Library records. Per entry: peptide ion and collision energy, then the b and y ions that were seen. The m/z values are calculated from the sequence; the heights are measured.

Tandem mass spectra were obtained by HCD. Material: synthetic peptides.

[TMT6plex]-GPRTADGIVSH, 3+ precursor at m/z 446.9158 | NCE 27
156.077 74 y1+
243.109 30 y2+
270.676 4 b3++
342.177 4 y3+
414.232 35 b6++
442.743 13 b7++
499.285 35 b8++
512.283 4 y5+
548.819 70 b9++
592.335 100 b10++
997.563 9 b8+

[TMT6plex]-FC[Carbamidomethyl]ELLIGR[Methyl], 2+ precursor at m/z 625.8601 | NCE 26
189.135 100 y1+
246.156 23 y2+
359.240 19 y3+
377.239 71 b1+
472.324 14 y4+
537.269 19 b2+
585.408 56 y5+
666.312 62 b3+
714.451 14 y6+
779.396 39 b4+
874.482 34 y7+
892.480 51 b5+
1005.564 31 b6+
1062.586 38 b7+

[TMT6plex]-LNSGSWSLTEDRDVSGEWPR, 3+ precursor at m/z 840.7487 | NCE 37
175.119 82 y1+
272.172 48 y2+
343.254 68 b1+
457.297 24 b2+
458.251 66 y3+
544.329 12 b3+
551.275 86 y9++
601.351 20 b4+
608.789 37 y10++
688.383 47 b5+
723.834 8 y12++
731.347 30 y6+
788.402 10 b12++
823.892 6 y14++
830.416 61 y7+
845.915 20 b13++
874.462 22 b6+
895.450 6 b14++
945.442 32 y8+
961.494 39 b7+
967.476 23 b16++
988.958 8 y17++
1031.998 62 b17++
1032.474 100 y18++
1074.578 19 b8+
1089.496 18 y19++
1101.544 12 y9+
1125.037 9 b18++
1173.564 23 b19++
1304.668 10 b10+
1419.695 15 b11+

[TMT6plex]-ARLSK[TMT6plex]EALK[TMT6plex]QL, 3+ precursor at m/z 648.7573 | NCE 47
132.102 17 y1+
301.207 65 b1+
457.308 55 b2+
507.845 17 b5++
572.366 100 b6++
607.885 46 b7++
617.418 64 y3+
657.424 46 b4+
664.427 51 b8++
730.502 27 y4+
801.540 46 y5+
930.582 22 y6+
1143.725 17 b6+
1327.846 18 b8+

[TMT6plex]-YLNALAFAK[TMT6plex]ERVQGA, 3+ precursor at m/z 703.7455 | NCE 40
147.076 8 y2+
275.135 6 y3+
374.203 2 y4+
393.234 96 b1+
506.318 42 b2+
508.806 8 y7++
530.305 35 y5+
544.325 8 y8++
617.859 12 y9++
620.361 78 b3+
653.377 11 y10++
659.347 12 y6+
691.398 100 b4+
709.919 10 y11++
725.945 9 b9++
745.438 9 y12++
790.466 10 b10++
802.460 15 y13++
804.482 34 b5+
859.002 16 y14++
868.517 1 b11++
875.519 29 b6+
918.051 1 b12++
1016.605 11 y7+
1022.587 6 b7+
1087.642 16 y8+
1093.624 5 b8+
1234.711 22 y9+
1305.748 21 y10+
1418.832 8 y11+
1489.869 5 y12+
1603.912 2 y13+

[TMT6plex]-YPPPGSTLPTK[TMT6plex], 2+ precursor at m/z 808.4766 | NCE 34
376.276 9 y1+
393.234 76 b1+
477.323 2 y2+
490.286 12 b2+
515.311 11 y8++
563.837 97 y9++
574.376 56 y3+
612.363 100 y10++
687.460 7 y4+
788.508 3 y5+
875.540 2 y6+
929.493 1 b7+
932.561 3 y7+
1029.614 17 y8+
1042.577 2 b8+
1126.667 13 y9+
1223.720 24 y10+

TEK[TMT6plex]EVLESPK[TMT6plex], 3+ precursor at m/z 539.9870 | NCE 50
231.098 16 b2+
237.168 14 y2++
294.681 9 b3++
345.205 2 y4++
359.203 3 b4++
376.276 84 y1+
473.328 100 y2+
560.361 28 y3+
588.355 36 b3+
689.403 30 y4+
717.398 31 b4+
802.487 5 y5+
816.466 3 b5+

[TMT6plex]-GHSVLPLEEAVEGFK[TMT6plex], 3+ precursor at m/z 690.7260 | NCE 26
305.679 2 b4++
362.221 6 b5++
376.276 15 y1+
404.742 2 y5++
410.748 5 b6++
467.290 6 b7++
523.344 15 y2+
531.811 17 b8++
580.366 56 y3+
596.332 56 b9++
610.351 8 b4+
631.851 100 b10++
674.372 6 y10++
681.385 20 b11++
709.408 51 y4+
723.435 37 b5+
730.914 1 y11++
745.906 17 b12++
774.417 8 b13++
808.477 19 y5+
879.514 7 y6+
933.572 4 b7+
1008.556 4 y7+
1062.615 3 b8+
1137.599 2 y8+
1191.657 2 b9+
1262.694 4 b10+
1347.736 1 y10+

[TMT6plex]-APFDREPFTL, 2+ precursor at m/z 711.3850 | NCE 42
132.102 8 y1+
233.150 26 y2+
301.207 100 b1+
380.218 3 y3+
398.260 6 b2+
408.732 32 b5++
473.253 13 b6++
477.271 9 y4+
521.780 5 b7++
545.328 23 b3+
606.313 1 y5+
645.838 3 b9++
660.355 39 b4+
762.414 31 y6+
877.441 3 y7+
1024.510 3 y8+
1121.563 25 y9+